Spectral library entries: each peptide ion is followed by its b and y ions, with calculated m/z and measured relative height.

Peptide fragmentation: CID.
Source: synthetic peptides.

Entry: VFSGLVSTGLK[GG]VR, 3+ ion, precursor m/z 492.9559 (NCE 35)
BEGIN PEAKS
175.119|0.03 "y1"
247.144|0.13 "b2"
258.666|0.02 "y3++"
274.187|0.03 "y2"
315.208|0.01 "y4++"
334.176|0.01 "b3"
343.719|0.03 "y5++"
394.243|0.05 "y6++"
437.759|0.06 "y7++"
487.293|0.05 "y8++"
504.282|0.02 "b5"
516.325|0.06 "y3"
572.346|0.06 "y10++"
602.340|0.02 "b11++"
603.350|0.02 "b6"
615.862|1.00 "y11++"
629.409|0.03 "y4"
686.431|0.05 "y5"
689.396|0.12 "y12++"
690.382|0.03 "b7"
787.478|0.02 "y6"
874.510|0.02 "y7"
END PEAKS

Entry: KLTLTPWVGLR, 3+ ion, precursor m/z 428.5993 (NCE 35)
BEGIN PEAKS
175.119|0.02 "y1"
222.650|0.11 "y4++"
242.186|0.01 "b2"
279.186|0.04 "b5++"
288.203|0.04 "y2"
343.234|0.02 "b3"
345.224|0.79 "y3"
364.216|1.00 "y6++"
414.740|0.09 "y7++"
444.293|0.37 "y4"
456.318|0.31 "b4"
470.287|0.38 "b8++"
471.282|0.31 "y8++"
498.797|0.03 "b9++"
521.806|0.02 "y9++"
555.340|0.02 "b10++"
557.366|0.45 "b5"
578.348|0.03 "y10++"
630.372|0.08 "y5"
654.419|0.03 "b6"
727.425|0.07 "y6"
840.498|0.17 "b7"
END PEAKS

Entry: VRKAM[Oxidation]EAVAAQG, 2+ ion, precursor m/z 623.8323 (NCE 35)
BEGIN PEAKS
204.098|0.07 "y2"
256.177|0.02 "b2"
275.135|0.07 "y3"
346.172|0.06 "y4"
384.272|0.03 "b3"
401.716|0.04 "b7++"
445.241|0.05 "y5"
451.250|0.19 "b8++"
455.309|0.03 "b4"
486.768|0.24 "b9++"
516.278|0.07 "y6"
522.287|0.50 "b10++"
574.298|0.08 "y11++"
586.316|1.00 "b11++"
602.344|0.12 "b5"
731.387|0.07 "b6"
792.356|0.01 "y8"
802.424|0.13 "b7"
901.492|0.53 "b8"
972.530|0.39 "b9"
991.488|0.03 "y10"
1043.567|0.51 "b10"
END PEAKS

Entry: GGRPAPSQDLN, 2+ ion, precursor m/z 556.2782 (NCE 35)
BEGIN PEAKS
246.145|0.03 "y2"
271.151|0.06 "b3"
361.172|0.02 "y3"
433.709|0.08 "b9++"
439.241|0.18 "b5"
489.230|0.03 "y4"
490.251|1.00 "b10++"
499.257|0.02 "y9++"
536.294|0.01 "b6"
623.326|0.02 "b7"
673.315|0.17 "y6"
751.385|0.09 "b8"
841.405|0.08 "y8"
866.411|0.10 "b9"
979.496|0.24 "b10"
END PEAKS

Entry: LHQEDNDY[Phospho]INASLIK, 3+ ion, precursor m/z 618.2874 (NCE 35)
BEGIN PEAKS
251.150|0.03 "b2"
260.197|0.05 "y2"
323.200|0.03 "y6++"
369.164|0.02 "b6++"
373.281|0.05 "y3"
379.209|0.08 "b3"
426.678|0.10 "b7++"
460.313|0.21 "y4"
501.257|0.05 "y8++"
508.251|0.05 "b4"
531.350|0.31 "y5"
548.193|0.53 "b8++"
558.770|0.10 "y9++"
604.735|0.09 "b9++"
623.278|0.03 "b5"
645.393|1.00 "y6"
661.756|0.07 "b10++"
673.305|0.04 "y11++"
697.275|0.11 "b11++"
737.321|0.10 "b6"
740.791|0.03 "b12++"
758.477|0.48 "y7"
797.333|0.09 "b13++"
801.856|0.03 "y13++"
852.348|0.08 "b7"
853.875|0.26 "b14++"
870.385|0.09 "y14++"
1001.507|0.08 "y8"
1095.378|0.29 "b8"
1208.462|0.02 "b9"
END PEAKS

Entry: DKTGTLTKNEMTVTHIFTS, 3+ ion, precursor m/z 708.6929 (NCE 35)
BEGIN PEAKS
207.098|0.03 "y2"
244.129|0.07 "b2"
345.177|0.04 "b3"
354.166|0.04 "y3"
423.240|0.01 "b8++"
467.250|0.02 "y4"
480.261|0.02 "b9++"
503.246|0.04 "b5"
518.760|0.01 "y9++"
544.783|0.11 "b10++"
583.282|0.03 "y10++"
604.309|0.09 "y5"
610.303|0.10 "b11++"
616.330|0.09 "b6"
640.303|0.34 "y11++"
660.827|0.10 "b12++"
717.378|0.04 "b7"
754.874|0.08 "y13++"
760.885|0.05 "b14++"
804.425|0.09 "y7"
811.416|0.10 "y14++"
829.414|0.55 "b15++"
845.473|0.08 "b8"
861.940|0.05 "y15++"
885.956|0.80 "b16++"
890.451|0.22 "y16++"
905.473|0.19 "y8"
940.975|0.61 "y17++"
959.516|1.00 "b9"
1010.014|0.33 "b18++"
1036.513|0.07 "y9"
1088.558|0.02 "b10"
1165.556|0.02 "y10"
1279.599|0.02 "y11"
END PEAKS

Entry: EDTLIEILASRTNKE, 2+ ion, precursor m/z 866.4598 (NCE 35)
BEGIN PEAKS
276.155|0.04 "y2"
346.124|0.06 "b3"
390.198|0.05 "y3"
459.209|0.13 "b4"
491.246|0.08 "y4"
516.296|0.02 "y9++"
572.293|0.21 "b5"
580.817|0.04 "y10++"
621.340|0.03 "b11++"
637.359|0.18 "y11++"
647.347|0.58 "y5"
671.864|0.05 "b12++"
693.901|0.15 "y12++"
701.335|0.40 "b6"
728.886|0.10 "b13++"
734.379|0.71 "y6"
744.425|0.77 "y13++"
792.933|0.71 "b14++"
801.938|0.46 "y14++"
805.416|1.00 "y7"
814.419|0.33 "b7"
END PEAKS

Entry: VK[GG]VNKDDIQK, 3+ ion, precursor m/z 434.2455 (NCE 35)
BEGIN PEAKS
147.113|0.09 "y1"
171.610|0.02 "b2++"
275.171|0.04 "y2"
309.658|0.05 "y5++"
342.214|0.20 "b2"
373.706|0.09 "y6++"
388.255|0.26 "y3"
399.727|0.26 "b6++"
441.282|0.05 "b3"
457.241|0.21 "b7++"
480.261|1.00 "y8++"
503.282|0.22 "y4"
513.783|0.12 "b8++"
555.325|0.13 "b4"
577.812|0.21 "b9++"
601.330|0.43 "y9++"
618.309|0.29 "y5"
683.420|0.04 "b5"
746.404|0.03 "y6"
798.447|0.01 "b6"
860.447|0.01 "y7"
913.474|0.01 "b7"
1026.558|0.01 "b8"
END PEAKS

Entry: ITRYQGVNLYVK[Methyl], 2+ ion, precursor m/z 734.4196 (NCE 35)
BEGIN PEAKS
215.139|0.03 "b2"
260.197|0.23 "y2"
360.195|0.05 "b6++"
371.240|0.24 "b3"
375.231|0.02 "y6++"
403.742|0.07 "y7++"
409.730|0.04 "b7++"
423.260|0.34 "y3"
466.751|0.27 "b8++"
467.771|0.03 "y8++"
523.293|0.38 "b9++"
534.303|0.16 "b4"
536.344|0.19 "y4"
549.303|0.12 "y9++"
604.825|0.15 "b10++"
627.354|0.21 "y10++"
650.387|0.34 "y5"
654.359|0.11 "b11++"
662.362|0.32 "b5"
677.878|0.37 "y11++"
719.383|0.22 "b6"
749.456|0.12 "y6"
806.477|0.67 "y7"
818.452|0.31 "b7"
932.495|0.55 "b8"
934.536|0.39 "y8"
1045.579|0.86 "b9"
1097.599|0.85 "y9"
1208.642|1.00 "b10"
1253.700|0.03 "y10"
1307.711|0.88 "b11"
1354.748|0.02 "y11"
END PEAKS